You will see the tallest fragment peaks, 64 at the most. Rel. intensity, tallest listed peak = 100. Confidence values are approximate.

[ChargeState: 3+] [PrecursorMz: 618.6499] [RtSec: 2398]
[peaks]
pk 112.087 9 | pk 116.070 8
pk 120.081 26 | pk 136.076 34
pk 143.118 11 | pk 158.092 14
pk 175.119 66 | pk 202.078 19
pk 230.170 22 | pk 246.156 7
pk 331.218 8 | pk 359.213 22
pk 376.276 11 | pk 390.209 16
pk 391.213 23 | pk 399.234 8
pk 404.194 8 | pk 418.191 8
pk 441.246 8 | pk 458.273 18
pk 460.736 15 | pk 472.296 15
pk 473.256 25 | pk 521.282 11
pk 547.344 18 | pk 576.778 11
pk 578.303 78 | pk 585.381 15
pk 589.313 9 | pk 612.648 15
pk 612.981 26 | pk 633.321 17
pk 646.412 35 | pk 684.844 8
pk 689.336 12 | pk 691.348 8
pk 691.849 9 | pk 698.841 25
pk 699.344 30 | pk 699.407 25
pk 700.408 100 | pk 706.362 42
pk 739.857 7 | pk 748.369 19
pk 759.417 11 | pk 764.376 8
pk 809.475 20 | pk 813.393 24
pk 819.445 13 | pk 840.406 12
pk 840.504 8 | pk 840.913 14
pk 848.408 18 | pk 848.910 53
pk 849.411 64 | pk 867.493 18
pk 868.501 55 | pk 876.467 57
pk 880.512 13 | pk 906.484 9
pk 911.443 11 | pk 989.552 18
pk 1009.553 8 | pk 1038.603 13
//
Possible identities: unknown

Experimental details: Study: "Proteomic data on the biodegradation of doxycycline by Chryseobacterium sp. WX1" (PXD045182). The sample derives from Chryseobacterium sp. P567. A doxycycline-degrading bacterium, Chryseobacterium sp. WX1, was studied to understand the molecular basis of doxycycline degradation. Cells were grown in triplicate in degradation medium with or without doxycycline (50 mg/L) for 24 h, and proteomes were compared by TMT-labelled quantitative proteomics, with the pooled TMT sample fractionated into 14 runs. Sample conditions: strain: WX1; material: cells; time: 24 h; medium: doxycycline degradation medium. Enzyme used for proteolysis: trypsin. Acquired on Orbitrap Exploris 480 with HCD.